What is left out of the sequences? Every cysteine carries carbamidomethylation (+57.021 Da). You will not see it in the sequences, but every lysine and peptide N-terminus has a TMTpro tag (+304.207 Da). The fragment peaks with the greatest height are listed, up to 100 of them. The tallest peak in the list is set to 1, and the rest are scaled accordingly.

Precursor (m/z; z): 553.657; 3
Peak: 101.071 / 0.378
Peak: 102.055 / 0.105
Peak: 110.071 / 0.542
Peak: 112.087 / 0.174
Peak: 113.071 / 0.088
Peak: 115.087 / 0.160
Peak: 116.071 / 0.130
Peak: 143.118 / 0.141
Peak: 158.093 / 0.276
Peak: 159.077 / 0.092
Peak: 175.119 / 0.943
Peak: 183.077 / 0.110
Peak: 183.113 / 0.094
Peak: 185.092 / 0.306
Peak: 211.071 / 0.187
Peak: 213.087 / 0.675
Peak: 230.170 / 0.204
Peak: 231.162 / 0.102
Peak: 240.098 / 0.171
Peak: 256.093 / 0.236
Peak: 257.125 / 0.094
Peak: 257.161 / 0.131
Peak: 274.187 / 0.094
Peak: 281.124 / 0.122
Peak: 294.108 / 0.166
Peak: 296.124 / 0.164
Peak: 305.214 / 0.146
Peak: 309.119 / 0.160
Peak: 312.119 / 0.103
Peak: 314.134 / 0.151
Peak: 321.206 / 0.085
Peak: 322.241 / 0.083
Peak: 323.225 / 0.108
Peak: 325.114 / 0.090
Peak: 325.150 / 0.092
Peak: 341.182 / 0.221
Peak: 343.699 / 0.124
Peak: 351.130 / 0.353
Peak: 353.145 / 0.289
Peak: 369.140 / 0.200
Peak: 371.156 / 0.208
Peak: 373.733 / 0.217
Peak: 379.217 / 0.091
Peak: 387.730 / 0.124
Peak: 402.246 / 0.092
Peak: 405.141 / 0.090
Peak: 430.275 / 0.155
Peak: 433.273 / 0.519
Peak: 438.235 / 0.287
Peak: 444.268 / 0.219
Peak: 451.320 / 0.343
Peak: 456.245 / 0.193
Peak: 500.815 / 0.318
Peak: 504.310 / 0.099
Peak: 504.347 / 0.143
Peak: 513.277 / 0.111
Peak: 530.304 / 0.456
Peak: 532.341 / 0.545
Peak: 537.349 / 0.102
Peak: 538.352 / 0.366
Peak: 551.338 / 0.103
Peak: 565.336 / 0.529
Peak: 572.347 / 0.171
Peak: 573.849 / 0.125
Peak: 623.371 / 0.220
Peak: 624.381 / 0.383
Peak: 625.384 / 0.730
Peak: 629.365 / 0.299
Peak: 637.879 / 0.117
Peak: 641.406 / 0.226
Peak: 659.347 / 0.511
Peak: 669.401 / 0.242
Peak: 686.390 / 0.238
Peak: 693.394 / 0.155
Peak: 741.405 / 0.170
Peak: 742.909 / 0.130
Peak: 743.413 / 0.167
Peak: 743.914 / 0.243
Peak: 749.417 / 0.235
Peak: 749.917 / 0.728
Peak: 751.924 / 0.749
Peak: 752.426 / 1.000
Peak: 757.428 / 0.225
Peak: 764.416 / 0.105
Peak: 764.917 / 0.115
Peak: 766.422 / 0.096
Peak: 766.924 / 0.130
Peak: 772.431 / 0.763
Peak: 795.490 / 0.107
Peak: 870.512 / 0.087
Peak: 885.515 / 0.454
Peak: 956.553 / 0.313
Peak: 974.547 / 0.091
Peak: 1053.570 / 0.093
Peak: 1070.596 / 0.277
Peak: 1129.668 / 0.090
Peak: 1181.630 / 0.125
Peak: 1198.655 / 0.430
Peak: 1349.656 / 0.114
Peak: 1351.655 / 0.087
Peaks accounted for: immonium Q at 101.071, immonium E at 102.055, immonium R-NH3 at 112.087, y1-NH3 at 158.093, y1 at 175.119, b1 2+ at 231.162, y2-NH3 at 257.161, y2 at 274.187, tag ion at 305.214, b3-NH3 2+ at 343.699, b4-NH3 2+ at 379.217, b4 2+ at 387.730, y3 at 402.246, b5 2+ at 444.268, b6 2+ at 500.815, y4-NH3 at 513.277, y4 at 530.304, b7 2+ at 565.336, b2-NH3 at 572.347, b8 2+ at 629.365, y5 at 659.347, b3-NH3 at 686.390, b9 2+ at 693.394, b4-NH3 at 757.428, y6 at 772.431, b5-NH3 at 870.512, y7 at 885.515, y8 at 956.553, y9-NH3 at 1053.570, y9 at 1070.596, b7 at 1129.668, y10-NH3 at 1181.630, y10 at 1198.655
Proposed sequence: RQNALLEQQVR
Confidence in the match: firm, 99%
Cleavages seen: 10 of 10; Precursor neutral mass: 1657.949 Da; Order taken from the database: none

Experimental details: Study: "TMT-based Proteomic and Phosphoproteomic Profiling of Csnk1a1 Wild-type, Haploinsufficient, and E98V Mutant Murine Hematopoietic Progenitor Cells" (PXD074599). The sample was taken from Mus musculus. Sample details: material: hematopoietic progenitor cells; extract: total proteome; mixed genotypes: Csnk1a1 wild type, heterozygous floxed, haploinsufficient, E98V mutant; fraction: 28. Digestion: trypsin. Instrument and fragmentation method: Orbitrap Exploris 480, HCD.